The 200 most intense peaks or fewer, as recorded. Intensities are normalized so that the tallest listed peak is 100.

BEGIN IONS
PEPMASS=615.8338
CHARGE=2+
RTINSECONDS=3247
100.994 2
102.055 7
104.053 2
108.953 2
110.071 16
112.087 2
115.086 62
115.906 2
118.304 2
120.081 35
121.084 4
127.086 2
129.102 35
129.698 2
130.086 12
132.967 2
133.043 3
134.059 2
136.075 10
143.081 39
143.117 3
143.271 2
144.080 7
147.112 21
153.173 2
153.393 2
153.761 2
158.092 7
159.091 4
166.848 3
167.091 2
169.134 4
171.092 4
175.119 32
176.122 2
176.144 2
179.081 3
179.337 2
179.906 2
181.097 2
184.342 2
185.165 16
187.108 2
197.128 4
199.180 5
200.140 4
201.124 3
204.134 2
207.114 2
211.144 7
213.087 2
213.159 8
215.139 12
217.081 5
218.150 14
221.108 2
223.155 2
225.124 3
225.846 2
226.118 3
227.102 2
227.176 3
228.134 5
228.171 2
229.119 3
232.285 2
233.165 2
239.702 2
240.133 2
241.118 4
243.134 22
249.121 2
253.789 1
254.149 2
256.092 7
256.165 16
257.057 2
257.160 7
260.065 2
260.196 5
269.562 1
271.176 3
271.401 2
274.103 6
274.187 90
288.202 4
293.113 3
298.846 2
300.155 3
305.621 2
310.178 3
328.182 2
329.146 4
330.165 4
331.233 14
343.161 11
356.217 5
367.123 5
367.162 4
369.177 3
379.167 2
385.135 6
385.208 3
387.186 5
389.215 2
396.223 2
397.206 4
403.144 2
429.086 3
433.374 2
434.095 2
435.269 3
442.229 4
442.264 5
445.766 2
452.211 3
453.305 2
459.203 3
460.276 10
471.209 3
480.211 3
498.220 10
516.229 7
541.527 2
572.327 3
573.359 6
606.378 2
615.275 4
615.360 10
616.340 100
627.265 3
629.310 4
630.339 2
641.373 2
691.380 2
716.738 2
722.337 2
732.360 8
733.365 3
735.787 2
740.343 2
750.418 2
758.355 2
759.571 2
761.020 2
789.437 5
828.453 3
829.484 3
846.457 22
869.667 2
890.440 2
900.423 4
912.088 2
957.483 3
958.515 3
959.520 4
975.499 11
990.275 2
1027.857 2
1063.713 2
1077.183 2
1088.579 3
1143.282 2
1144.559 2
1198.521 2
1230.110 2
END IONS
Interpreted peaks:
147.112	y1
218.150	y2
331.233	y3
460.276	y4
573.359	y5
789.437	y7
846.457	y8
975.499	y9
1088.579	y10
143.081	b1
256.165	b2
385.208	b3
442.229	b4
900.423	b8
129.102	y1-H2O
130.086	y1-NH3
200.140	y2-H2O
201.124	y2-NH3
442.264	y4-H2O
828.453	y8-H2O
957.483	y9-H2O
115.086	a1
228.171	a2
256.092	int EGS-H2O
274.103	int EGS
300.155	int LEG
330.165	int SEL
356.217	int LEL
387.186	int LEGS
403.144	int EGSE
102.055	imm. E
Peptide call: (carb)-VLEGSELELAK (0.99)
Modified residues: carbamylation on the N-terminus; Explained intensity: 32%; Bond coverage: 9 of 10; Stretches of unproven order: S5-E6

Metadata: The sample was sourced from Homo sapiens. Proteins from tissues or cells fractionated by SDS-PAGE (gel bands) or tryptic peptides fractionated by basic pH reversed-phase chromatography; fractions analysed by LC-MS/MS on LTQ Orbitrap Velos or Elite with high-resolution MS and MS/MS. The sample: clinical group: histologically normal; time: adult; material: CD4+ T cells; extract: basic reversed-phase peptide fractionation; method: basic reversed-phase fractionation, LTQ Orbitrap Velos; fraction: 01. The proteins underwent trypsin digestion. The method of fragmentation was HCD.